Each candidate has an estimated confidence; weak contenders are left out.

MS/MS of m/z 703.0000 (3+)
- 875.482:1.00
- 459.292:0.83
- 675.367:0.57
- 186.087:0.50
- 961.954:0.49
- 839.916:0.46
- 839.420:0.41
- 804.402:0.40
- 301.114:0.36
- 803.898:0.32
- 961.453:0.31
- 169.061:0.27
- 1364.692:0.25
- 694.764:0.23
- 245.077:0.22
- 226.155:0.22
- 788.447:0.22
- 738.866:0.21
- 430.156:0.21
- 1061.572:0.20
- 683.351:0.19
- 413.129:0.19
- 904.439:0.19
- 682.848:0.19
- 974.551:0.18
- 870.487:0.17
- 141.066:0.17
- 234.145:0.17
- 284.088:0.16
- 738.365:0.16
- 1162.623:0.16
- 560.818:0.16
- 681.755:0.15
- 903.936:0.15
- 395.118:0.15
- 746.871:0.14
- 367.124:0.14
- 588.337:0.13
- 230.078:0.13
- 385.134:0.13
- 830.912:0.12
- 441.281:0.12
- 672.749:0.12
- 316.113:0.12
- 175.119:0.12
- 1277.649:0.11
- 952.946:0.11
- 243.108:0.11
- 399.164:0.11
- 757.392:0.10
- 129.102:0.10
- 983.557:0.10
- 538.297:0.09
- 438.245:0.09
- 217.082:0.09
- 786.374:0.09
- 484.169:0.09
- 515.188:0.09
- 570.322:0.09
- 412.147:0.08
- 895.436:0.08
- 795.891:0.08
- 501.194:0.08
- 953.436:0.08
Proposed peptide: ANDEANQSDTSVSLSEPKSK (99%)
Modifications: none; Chemical formula: C84H139N25O38; Monoisotopic mass: 2105.9713 Da; Precursor error: +3.3 ppm; Protein: Centrosomal protein 43 (CEP43, O95684); Residues: 195-214; Protein's organism: Homo sapiens; Order not shown by the fragments: A1-N2, P17-K18, S19-K20
Fragment annotation: 234.145: y2, 459.292: y4, 588.337: y5, 675.367: y6, 788.447: y7, 875.482: y8, 438.245: y8²⁺, 974.551: y9, 1061.572: y10, 1162.623: y11, 1277.649: y12, 1364.692: y13, 682.848: y13²⁺, 746.871: y14²⁺, 803.898: y15²⁺, 839.420: y16²⁺, 903.936: y17²⁺, 961.453: y18²⁺, 186.087: b2, 301.114: b3, 430.156: b4, 501.194: b5, 129.102: y1-H2O, 441.281: y4-H2O, 570.322: y5-H2O, 738.365: y14-NH3²⁺, 830.912: y16-NH3²⁺, 952.946: y18-NH3²⁺, 169.061: b2-NH3, 284.088: b3-NH3, 412.147: b4-H2O, 413.129: b4-NH3, 484.169: b5-NH3, 217.082: int(DT), 226.155: int(PK), 230.078: int(ND), 243.108: int(NQ), 245.077: int(DE), 316.113: int(DEA), 683.351: y13²⁺ iso1, 738.866: y14-NH3²⁺ iso1, 804.402: y15²⁺ iso1, 839.916: y16²⁺ iso1, 904.439: y17²⁺ iso1, 961.954: y18²⁺ iso1

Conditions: Material from Homo sapiens was analysed. Proteins were cut into peptides with trypsin. Fragmentation was carried out by HCD.